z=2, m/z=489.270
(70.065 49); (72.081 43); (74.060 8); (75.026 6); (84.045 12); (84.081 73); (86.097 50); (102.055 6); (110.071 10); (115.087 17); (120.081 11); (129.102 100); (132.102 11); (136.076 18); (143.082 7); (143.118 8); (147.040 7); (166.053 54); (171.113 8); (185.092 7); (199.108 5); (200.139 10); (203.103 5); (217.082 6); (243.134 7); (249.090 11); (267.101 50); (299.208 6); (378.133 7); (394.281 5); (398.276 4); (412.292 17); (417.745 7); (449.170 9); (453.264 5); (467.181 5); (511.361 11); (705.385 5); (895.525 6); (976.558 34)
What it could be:
- VAKIVAETM(ox) 99%
Molecular formula: C42H76N10O14S | Explained intensity: 54% | Cleavages seen: 6 of 8 | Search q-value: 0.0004 | Source protein: MKI67 FHA domain-interacting nucleolar phosphoprotein (NIFK, Q9BYG3) | Residues: 98-106 | Taxon: Homo sapiens | Residues the ladder does not order: V1-A2, A6-E7
Explained peaks: 166.053 y1+ | 267.101 y2+ | 467.181 y4+ | 171.113 b2+ | 299.208 b3+ | 412.292 b4+ | 511.361 b5+ | 203.103 y2-CH4SO+ | 249.090 y2-H2O+ | 378.133 y3-H2O+ | 449.170 y4-H2O+ | 394.281 b4-H2O+ | 143.118 a2+ | 72.081 immonium V | 74.060 immonium T | 84.045 immonium E-H2O | 84.081 immonium K-NH3 | 86.097 immonium L/I | 102.055 immonium E

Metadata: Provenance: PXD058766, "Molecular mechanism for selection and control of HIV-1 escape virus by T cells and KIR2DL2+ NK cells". The study's record names Homo sapiens and Human immunodeficiency virus 1. Sample details: strain: CD4.221-C*12:02; material: B lymphoblastoid cells; treatment: HIV-1 NL4-3 PolV472A infection; genotype: virus Pol V472A mutant; time: 3 days post infection; extract: HLA class I peptides (W6/32 immunoprecipitation); fraction: even fraction pool. These are peptides measured without any protease digest. The instrument in this experiment was Q Exactive HF.